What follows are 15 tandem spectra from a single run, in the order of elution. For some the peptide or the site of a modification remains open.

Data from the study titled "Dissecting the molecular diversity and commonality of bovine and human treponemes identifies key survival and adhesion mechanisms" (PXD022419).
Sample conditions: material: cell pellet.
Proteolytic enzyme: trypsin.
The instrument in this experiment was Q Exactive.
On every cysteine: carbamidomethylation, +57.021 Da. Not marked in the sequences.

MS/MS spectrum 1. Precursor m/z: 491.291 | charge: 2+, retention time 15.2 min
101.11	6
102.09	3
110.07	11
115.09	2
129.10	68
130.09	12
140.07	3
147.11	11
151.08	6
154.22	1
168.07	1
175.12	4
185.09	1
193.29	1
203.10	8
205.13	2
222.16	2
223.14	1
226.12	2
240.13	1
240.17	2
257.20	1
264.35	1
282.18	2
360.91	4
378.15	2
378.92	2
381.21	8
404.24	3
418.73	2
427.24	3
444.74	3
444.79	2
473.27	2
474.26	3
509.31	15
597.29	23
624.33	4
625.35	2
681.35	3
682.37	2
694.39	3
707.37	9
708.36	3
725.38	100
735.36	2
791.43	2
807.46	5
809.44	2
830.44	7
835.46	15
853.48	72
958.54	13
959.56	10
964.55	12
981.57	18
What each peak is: y(7) (725.38), y(8) (853.48), y(1)-H2O (129.10), p (981.57), b(8) (835.46), y(1)-NH3 (130.09), y(1) (147.11), y(7)-H2O (707.37), y(3) (381.21), a(1) (101.11), y(7)-NH3 (708.36), y(8)++ (427.24), b(2)-NH3 (240.17), y(8)-NH3++ (418.73), b(2) (257.20)
Call: KKGSISYAK, 0.50 / anything else, 0.50

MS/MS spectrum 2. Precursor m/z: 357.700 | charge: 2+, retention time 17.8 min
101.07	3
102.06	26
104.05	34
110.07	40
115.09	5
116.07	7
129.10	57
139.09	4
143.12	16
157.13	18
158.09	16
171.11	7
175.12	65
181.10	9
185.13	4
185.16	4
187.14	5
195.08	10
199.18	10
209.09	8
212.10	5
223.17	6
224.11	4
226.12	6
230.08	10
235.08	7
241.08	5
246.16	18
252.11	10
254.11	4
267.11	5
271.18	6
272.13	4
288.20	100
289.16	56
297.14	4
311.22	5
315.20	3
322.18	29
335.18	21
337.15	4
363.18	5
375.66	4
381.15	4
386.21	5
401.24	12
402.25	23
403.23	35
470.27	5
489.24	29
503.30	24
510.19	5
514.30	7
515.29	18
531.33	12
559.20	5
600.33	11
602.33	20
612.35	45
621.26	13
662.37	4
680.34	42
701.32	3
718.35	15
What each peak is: y(1) (175.12), y(3) (289.16), y(5) (503.30), y(4) (402.25), y(1)-NH3 (158.09), b(2)-NH3 (195.08), b(2) (212.10), y(3)-NH3 (272.13)
Call: NPTIGGR, 0.60 / anything else, 0.40

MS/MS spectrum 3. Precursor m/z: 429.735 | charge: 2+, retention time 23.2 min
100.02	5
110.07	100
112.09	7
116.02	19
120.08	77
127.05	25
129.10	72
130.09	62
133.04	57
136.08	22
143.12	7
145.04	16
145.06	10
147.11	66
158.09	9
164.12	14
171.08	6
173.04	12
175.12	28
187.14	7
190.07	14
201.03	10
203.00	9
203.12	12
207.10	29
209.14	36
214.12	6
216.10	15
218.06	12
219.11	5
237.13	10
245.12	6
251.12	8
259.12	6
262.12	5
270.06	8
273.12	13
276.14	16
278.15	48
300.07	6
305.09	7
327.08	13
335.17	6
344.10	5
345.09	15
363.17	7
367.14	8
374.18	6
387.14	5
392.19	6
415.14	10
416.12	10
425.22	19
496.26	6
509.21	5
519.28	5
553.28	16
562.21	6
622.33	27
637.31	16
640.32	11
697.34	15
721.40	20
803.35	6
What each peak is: imm. H (110.07), imm. F (120.08), a(2) (209.14), y(1) (175.12), y(5) (622.33), y(6) (721.40), b(2) (237.13), y(1)-NH3 (158.09), imm. R-NH3 (112.09)
Call: HVNFSVR, 0.30 / anything else, 0.70
Probably co-isolated: CGSGAFMK, charge 2, m/z 429.19; its peaks: y(1) (147.11), b(2) (218.06), y(2) (278.15), b(3) (305.09), y(3) (425.22), y(4) (496.26), y(5) (553.28), y(7) (697.34)

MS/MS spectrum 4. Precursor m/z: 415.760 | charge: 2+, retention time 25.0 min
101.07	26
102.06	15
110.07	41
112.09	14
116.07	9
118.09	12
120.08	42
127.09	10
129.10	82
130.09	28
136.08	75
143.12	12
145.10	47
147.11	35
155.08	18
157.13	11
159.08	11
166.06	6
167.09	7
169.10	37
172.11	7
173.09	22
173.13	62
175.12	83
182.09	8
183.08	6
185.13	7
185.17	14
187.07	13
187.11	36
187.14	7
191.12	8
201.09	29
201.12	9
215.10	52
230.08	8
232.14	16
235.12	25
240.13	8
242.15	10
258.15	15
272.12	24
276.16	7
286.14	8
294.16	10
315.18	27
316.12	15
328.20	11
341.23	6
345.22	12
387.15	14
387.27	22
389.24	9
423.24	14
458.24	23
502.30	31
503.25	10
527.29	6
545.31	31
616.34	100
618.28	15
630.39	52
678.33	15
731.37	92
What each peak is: y(1) (175.12), a(2) (173.13), y(5) (630.39), y(4) (502.30), y(3) (387.27), imm. R-NH3 (112.09), b(2) (201.12)
Call: SIKDIVR, 0.55 / anything else, 0.45
Probably co-isolated: VDAEAIGR, charge 2, m/z 415.72; its peaks: b(2) (215.10), y(2) (232.14), b(3) (286.14), y(3) (345.22), y(5) (545.31), y(6) (616.34), y(7) (731.37)

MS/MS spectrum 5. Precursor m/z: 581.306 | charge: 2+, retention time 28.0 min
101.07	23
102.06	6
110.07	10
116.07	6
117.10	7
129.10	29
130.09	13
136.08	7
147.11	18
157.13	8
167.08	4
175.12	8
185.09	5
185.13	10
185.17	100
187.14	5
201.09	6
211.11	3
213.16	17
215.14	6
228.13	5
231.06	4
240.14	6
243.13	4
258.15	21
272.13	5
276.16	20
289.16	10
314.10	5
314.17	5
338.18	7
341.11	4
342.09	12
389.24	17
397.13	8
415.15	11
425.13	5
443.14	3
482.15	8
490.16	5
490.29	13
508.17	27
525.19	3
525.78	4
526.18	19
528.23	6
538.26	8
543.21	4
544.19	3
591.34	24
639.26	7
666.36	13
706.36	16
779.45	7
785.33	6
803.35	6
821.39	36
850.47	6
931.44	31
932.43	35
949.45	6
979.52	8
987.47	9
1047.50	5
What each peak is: nothing assigned
Call: not identified

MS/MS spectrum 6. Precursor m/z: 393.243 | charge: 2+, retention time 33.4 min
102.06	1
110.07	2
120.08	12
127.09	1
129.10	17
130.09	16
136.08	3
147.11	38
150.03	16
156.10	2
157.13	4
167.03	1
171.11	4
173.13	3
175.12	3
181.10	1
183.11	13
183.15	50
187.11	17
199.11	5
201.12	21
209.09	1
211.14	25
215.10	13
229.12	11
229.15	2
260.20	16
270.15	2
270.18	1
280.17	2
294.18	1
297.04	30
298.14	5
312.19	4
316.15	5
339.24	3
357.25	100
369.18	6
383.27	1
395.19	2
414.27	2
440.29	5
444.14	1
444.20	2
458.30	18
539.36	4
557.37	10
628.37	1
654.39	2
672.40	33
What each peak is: y(3) (357.25), internal PI-CO (183.15), y(1) (147.11), y(6) (672.40), internal PI (211.14), a(2) (201.12), y(4) (458.30), internal DV-CO (187.11), y(1)-H2O (129.10), y(1)-NH3 (130.09), y(2) (260.20), internal DV (215.10), b(2) (229.12), y(5) (557.37), internal TP (199.11), internal DVT-H2O (298.14), internal DVT (316.15), y(4)-H2O (440.29), y(5)-H2O (539.36), internal TPI (312.19), internal TP-CO (171.11), y(3)-H2O (339.24), y(6)-H2O (654.39), y(5)-H2O++ (270.18), internal TPI-H2O (294.18), internal TP-H2O (181.10)
Call: IDVTPIK, 0.98
Calculated mass: 784.4695 Da | Bond coverage: 6 of 6

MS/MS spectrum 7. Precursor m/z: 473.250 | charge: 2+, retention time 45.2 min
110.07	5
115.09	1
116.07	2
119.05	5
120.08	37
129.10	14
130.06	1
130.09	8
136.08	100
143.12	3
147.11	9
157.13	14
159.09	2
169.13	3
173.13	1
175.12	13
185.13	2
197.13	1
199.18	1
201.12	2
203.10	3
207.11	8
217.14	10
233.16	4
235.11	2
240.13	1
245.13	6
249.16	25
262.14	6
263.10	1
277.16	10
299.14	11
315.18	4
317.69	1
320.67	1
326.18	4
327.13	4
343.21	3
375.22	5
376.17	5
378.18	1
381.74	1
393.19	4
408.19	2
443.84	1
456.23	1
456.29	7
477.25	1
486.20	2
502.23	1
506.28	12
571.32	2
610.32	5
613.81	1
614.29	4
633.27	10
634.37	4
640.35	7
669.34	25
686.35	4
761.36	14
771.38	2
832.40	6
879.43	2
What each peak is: imm. Y (136.08), y(5) (669.34), a(2) (249.16), y(1) (175.12), y(4) (506.28), internal YY-CO (299.14), b(2) (277.16), y(6) (832.40), y(3)-NH3 (376.17), y(3) (393.19), internal YY (327.13), b(6) (771.38), y(6)-NH3++ (408.19)
Call: LYYLMSR, 0.85 / anything else, 0.15
Calculated mass: 944.4790 Da | Bond coverage: 5 of 6

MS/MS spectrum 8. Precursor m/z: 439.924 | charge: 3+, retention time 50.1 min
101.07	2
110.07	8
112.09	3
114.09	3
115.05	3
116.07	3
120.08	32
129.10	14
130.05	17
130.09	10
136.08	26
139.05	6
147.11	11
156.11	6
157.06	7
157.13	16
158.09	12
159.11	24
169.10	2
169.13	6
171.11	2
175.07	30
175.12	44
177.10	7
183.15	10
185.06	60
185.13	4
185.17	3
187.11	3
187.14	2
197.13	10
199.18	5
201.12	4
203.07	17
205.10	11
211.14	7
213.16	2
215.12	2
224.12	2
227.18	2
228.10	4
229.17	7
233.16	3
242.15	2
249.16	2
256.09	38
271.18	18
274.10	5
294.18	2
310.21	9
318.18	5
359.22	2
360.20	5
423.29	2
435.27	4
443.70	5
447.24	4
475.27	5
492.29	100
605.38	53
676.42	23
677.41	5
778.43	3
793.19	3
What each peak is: y(1) (175.12), imm. Y (136.08), y(1)-NH3 (158.09), a(2) (183.15), b(3) (310.21), b(2) (211.14), y(4) (360.20), y(5) (447.24), imm. R-NH3 (112.09), y(5)-H2O++ (215.12)
Call: IPVIIYATSGGAR, 0.70 / anything else, 0.30

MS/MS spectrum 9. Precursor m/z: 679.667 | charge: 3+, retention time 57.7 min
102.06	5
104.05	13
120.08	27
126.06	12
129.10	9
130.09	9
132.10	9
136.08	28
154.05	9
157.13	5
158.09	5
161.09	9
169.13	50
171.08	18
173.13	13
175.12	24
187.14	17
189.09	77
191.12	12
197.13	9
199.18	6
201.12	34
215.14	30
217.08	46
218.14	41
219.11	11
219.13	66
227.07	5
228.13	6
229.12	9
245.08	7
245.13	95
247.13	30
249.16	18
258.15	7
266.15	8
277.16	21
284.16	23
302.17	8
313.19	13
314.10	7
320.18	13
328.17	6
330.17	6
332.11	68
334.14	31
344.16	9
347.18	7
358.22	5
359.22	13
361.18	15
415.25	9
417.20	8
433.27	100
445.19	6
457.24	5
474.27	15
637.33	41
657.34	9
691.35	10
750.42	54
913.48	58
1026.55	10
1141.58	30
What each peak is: nothing assigned
Call: not identified

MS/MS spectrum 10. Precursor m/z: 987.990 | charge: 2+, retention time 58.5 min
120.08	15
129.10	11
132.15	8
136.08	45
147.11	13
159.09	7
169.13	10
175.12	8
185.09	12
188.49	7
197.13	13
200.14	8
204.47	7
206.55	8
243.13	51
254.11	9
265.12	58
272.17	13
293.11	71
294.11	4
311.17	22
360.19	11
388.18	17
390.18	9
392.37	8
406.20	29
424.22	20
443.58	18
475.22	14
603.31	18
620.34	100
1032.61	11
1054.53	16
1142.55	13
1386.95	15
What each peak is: y(5) (620.34), b(2) (293.11), a(2) (265.12), internal LE (243.13), imm. Y (136.08), b(3) (406.20), internal PVN (311.17), y(3) (424.22), y(5)-NH3 (603.31), b(3)-H2O (388.18), y(9) (1054.53), internal PV (197.13), y(1) (147.11), internal SP (185.09), y(1)-H2O (129.10), internal YPV (360.19), internal PV-CO (169.13)
Call: EYLEISVSPSSYPVNYK, 0.85 / anything else, 0.15
Calculated mass: 1973.9622 Da | Bond coverage: 6 of 16

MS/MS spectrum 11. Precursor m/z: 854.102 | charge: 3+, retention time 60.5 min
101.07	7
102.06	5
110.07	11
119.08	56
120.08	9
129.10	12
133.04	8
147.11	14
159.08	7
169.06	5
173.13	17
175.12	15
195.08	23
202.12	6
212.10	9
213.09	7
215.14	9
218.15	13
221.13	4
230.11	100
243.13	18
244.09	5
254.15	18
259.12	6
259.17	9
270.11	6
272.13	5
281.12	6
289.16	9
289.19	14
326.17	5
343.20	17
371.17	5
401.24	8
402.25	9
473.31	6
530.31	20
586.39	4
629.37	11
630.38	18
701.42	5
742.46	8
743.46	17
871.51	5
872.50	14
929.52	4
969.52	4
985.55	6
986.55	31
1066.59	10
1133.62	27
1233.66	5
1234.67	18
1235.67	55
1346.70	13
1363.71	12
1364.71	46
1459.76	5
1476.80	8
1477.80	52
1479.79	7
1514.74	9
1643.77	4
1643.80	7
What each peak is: y(3)-NH3 (343.20), y(1) (147.11), y(1)-H2O (129.10), imm. H (110.07), imm. F (120.08), imm. C(cam) (133.04), a(1) (101.07), y(11) (1233.66), b(2)-NH3 (169.06)
Call: QGFNTSVTHIQNTLSILDACNVK, 0.45 / TQDGSAVRVQGADKTEIQGTDEVR, 0.05 / anything else, 0.50
Probably co-isolated: ASIEGTCSIEGDEFHDIDIAIAAK, charge 3, m/z 854.74; its peaks: b(2) (159.08), y(2) (218.15), y(3) (289.19), y(5) (473.31), y(6) (586.39), y(7) (701.42), y(10) (1066.59), y(14) (1514.74), y(15) (1643.80)

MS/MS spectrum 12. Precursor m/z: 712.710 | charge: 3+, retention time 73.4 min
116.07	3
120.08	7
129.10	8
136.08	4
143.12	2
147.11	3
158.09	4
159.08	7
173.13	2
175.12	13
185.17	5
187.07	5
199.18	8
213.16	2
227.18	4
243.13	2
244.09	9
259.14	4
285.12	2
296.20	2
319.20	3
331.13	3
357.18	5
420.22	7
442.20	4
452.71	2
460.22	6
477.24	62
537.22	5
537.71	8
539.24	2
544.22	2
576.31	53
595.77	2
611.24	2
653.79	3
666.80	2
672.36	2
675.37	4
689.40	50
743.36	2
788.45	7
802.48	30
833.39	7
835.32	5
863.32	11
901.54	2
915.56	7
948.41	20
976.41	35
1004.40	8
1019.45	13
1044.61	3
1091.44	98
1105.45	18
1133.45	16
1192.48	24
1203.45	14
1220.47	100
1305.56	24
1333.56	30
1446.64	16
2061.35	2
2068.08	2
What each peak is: nothing assigned
Call: unassigned

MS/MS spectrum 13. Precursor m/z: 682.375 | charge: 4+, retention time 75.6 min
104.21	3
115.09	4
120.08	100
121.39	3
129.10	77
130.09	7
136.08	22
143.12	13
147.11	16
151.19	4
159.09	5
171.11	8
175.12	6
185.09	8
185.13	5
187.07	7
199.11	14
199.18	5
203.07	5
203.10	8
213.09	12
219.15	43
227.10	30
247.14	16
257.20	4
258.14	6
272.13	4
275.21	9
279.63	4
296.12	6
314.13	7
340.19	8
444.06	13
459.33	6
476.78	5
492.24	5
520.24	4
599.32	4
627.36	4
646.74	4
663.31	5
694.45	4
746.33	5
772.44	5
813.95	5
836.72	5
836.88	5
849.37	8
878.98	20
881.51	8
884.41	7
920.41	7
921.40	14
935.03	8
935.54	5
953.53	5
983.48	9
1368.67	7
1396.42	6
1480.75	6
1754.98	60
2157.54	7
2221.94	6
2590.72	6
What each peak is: imm. F (120.08), y(1)-H2O (129.10), y(16) (1754.98), a(2) (219.15), y(1) (147.11), b(2) (247.14), y(2) (275.21), internal PEI (340.19), internal SPE (314.13), y(1)-NH3 (130.09), internal SPE-H2O (296.12), y(4) (459.33), b(7) (746.33), b(5) (520.24), y(2)-H2O (257.20), internal AEA (272.13)
Call: FVADSPEILPDETGRIDVIAEALKK, 0.90
Calculated mass: 2725.4538 Da | Bond coverage: 7 of 24

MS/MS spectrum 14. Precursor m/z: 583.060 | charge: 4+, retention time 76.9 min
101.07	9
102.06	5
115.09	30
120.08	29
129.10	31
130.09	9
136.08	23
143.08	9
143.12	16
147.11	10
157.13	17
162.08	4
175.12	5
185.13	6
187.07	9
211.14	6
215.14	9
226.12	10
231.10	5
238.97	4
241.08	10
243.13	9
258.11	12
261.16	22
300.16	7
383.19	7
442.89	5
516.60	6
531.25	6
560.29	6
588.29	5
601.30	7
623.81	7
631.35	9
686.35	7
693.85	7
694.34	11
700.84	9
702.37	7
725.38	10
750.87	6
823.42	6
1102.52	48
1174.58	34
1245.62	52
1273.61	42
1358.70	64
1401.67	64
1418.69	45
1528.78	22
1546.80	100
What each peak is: nothing assigned
Call: unknown

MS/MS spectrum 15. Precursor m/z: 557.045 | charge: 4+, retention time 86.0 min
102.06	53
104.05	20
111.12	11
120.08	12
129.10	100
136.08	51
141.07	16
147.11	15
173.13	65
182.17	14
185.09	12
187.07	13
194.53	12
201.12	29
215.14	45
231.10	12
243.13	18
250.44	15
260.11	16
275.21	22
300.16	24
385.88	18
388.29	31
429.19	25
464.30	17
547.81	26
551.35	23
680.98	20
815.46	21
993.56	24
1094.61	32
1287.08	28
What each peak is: nothing assigned
Call: none found
A peptide near this m/z would explain some peaks: ADLEMQIESLTEELAYLKK, charge 4, m/z 556.79; its peaks: y(1) (147.11), b(2) (187.07), y(2) (275.21), b(3) (300.16), y(3) (388.29), b(4) (429.19), y(4) (551.35), y(8) (993.56), y(9) (1094.61)